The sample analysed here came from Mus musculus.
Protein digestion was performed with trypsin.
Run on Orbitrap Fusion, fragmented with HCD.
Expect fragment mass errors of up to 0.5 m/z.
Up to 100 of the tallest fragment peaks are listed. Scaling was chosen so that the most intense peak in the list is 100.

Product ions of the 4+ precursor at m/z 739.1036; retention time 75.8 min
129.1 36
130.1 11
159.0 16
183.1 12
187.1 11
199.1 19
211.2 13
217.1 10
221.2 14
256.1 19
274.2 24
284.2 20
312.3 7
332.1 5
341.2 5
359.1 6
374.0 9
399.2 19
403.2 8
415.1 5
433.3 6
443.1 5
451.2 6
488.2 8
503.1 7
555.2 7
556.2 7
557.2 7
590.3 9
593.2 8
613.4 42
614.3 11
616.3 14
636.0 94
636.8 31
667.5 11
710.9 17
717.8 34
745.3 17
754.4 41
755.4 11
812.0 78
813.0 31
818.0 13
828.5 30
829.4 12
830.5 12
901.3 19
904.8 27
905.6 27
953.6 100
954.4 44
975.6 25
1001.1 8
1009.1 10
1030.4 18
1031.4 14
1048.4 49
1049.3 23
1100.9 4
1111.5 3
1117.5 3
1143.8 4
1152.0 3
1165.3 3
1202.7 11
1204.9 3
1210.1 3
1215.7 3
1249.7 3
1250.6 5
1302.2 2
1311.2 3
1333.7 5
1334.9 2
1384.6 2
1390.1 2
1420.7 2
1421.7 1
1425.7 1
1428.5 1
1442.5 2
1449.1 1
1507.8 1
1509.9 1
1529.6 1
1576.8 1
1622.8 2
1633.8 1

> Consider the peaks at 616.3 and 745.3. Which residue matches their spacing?
A residue mass of 129.0, that of glutamate (E), matches the observed gap of 129.0.

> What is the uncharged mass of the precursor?
Multiplying (m/z − 1.00728) by 4 gives a neutral mass of 2952.385 Da.

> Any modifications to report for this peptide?
The answer is no.

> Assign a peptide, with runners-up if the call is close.
1. KNPFEESSEPWDSSMNLFSKPIEVR [very strong]

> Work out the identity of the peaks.
immonium W (159.0), y2-H2O (256.1), y2 (274.2), a3 (312.3), y3 (403.2), y8++ (488.2), y5 (613.4), y5 isotope (614.3), b5 (616.3), y16+++ (636.0), y11++ (667.5), y12++ (710.9), b6 (745.3), y13++ (754.4), y14++ (812.0), y7 (828.5), y7 isotope (829.4), y23+++ or y15++ (904.8), y16++ (953.6), y8 (975.6), y17-H2O++ (1009.1), b9-H2O (1030.4), b9 (1048.4), b9 isotope (1049.3), a10 (1117.5), y10 (1202.7), y11 (1333.7), y11 isotope (1334.9), y12 (1420.7), y12 isotope (1421.7), y13 (1507.8), y14 (1622.8)

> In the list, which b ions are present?
b5, b6 and b9.